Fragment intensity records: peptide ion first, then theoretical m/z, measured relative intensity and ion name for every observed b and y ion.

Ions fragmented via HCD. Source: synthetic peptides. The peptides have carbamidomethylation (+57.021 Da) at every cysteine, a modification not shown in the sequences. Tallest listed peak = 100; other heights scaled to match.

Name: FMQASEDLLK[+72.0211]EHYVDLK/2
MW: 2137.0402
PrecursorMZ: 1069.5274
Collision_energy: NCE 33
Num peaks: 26
147.1128 50 y1
260.1969 100 y2
279.1162 56 b2
375.2238 49 y3
407.1747 95 b3
474.2922 37 y4
478.2119 29 b4
637.3555 60 y5
774.4145 88 y6
809.3134 14 b7
830.9250 5 y13++
866.4436 8 y14++
903.4570 62 y7
930.4729 6 y15++
995.9932 7 y16++
996.4746 8 b16++
1103.5731 96 y8
1216.6572 65 y9
1329.7413 37 y10
1444.7682 36 y11
1501.6991 10 b12
1573.8108 25 y12
1660.8429 52 y13
1664.7625 7 b13
1731.8800 42 y14
1878.8578 7 b15

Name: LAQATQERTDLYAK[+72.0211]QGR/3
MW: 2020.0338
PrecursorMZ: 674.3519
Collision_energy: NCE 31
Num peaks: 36
175.1190 10 y1
180.6031 1 y3++
185.1284 35 b2
232.1404 5 y2
280.6612 4 y4++
313.1870 18 b3
316.1797 2 y5++
360.1990 7 y3
384.2242 3 b4
397.7114 3 y6++
449.7407 1 b8++
485.2718 1 b5
557.7780 3 b10++
560.3151 15 y4
562.2908 1 y9++
614.3200 2 b11++
631.3522 18 y5
640.3413 12 y10++
695.8517 1 b12++
704.8626 10 y11++
768.8919 17 y12++
794.4155 12 y6
819.4157 54 y13++
831.4283 1 b14++
854.9343 100 y14++
898.4741 1 b8
907.4996 11 y7
918.9636 76 y15++
923.9683 1 b16++
954.4821 34 y16++
999.5218 1 b9
1022.5266 2 y8
1114.5487 3 b10
1123.5742 1 y9
1227.6328 2 b11
1390.6962 2 b12

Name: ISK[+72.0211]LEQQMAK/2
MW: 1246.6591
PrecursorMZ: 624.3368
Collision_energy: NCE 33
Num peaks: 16
147.1128 27 y1
201.1234 33 b2
218.1499 19 y2
349.1904 14 y3
401.2395 22 b3
477.2490 13 y4
514.3235 2 b4
524.2788 10 y8++
567.7948 6 y9++
605.3076 18 y5
734.3502 70 y6
847.4342 100 y7
1030.5238 2 b8
1047.5503 29 y8
1101.5609 4 b9
1134.5823 50 y9